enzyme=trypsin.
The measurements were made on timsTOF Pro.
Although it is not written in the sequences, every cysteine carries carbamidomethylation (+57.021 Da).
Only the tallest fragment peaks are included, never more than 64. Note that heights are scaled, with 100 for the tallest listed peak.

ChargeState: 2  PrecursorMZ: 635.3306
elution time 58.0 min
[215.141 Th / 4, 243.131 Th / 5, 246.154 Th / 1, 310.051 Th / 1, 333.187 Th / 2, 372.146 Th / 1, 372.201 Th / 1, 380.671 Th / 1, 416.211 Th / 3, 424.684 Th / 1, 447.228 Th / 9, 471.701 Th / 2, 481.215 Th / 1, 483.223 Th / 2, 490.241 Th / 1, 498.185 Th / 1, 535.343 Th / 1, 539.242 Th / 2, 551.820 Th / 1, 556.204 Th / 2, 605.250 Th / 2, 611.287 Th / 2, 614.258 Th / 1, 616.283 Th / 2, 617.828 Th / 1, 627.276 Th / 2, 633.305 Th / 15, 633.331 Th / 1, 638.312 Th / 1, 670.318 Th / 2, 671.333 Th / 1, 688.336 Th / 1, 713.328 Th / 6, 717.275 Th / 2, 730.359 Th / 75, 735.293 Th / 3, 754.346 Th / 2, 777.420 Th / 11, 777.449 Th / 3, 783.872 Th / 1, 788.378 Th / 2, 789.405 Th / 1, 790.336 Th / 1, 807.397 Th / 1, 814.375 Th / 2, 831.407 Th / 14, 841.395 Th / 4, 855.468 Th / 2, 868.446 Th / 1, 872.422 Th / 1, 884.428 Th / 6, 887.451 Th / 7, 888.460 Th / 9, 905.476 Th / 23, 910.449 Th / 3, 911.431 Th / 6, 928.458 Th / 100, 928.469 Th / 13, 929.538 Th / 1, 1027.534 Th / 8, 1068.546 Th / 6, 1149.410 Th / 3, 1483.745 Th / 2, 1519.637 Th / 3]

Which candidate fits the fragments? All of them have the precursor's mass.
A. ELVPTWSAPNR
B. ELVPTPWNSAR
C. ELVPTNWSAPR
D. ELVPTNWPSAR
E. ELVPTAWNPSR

B: ELVPTPWNSAR. Number of matched b and y ions: 6 for A, 10 for B, 6 for C, 8 for D and 6 for E.

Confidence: near certain, 99%
Matched peaks: y8+ at 928.458 | y6+ at 730.359 | y5+ at 633.305 | y7+ at 831.407 | y4+ at 447.228 | y9+ at 1027.534 | y8-NH3+ at 911.431 | y6-NH3+ at 713.328 | b2+ at 243.131 | a2+ at 215.141 | y8-H2O+ at 910.449 | y7++ at 416.211 | y3+ at 333.187 | y7-NH3+ at 814.375 | y5-NH3+ at 616.283 | y2+ at 246.154